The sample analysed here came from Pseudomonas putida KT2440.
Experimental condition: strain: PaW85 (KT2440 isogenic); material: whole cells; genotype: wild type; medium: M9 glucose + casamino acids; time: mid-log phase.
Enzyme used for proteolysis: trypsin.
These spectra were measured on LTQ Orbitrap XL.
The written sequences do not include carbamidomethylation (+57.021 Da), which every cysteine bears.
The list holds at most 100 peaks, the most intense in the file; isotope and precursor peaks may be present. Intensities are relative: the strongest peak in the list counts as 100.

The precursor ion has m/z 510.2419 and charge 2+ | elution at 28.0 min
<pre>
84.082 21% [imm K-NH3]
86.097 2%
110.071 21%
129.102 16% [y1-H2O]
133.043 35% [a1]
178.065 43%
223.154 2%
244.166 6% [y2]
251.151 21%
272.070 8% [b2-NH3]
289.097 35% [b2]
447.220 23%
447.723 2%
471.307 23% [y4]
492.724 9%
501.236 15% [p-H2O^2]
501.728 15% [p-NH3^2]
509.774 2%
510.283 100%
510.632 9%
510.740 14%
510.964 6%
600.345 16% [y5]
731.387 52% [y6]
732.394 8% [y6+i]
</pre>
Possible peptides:
1. CQMEARPK - very high
Calculated monoisotopic mass: 1018.4688 Da
Mass error: +0.4 ppm
Bonds covered: 4 of 7
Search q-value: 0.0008
Taxon: Pseudomonas putida
Neutral mass: 1018.469 Da
Residues whose order the peaks leave open: C1-Q2, A5-R6, P7-K8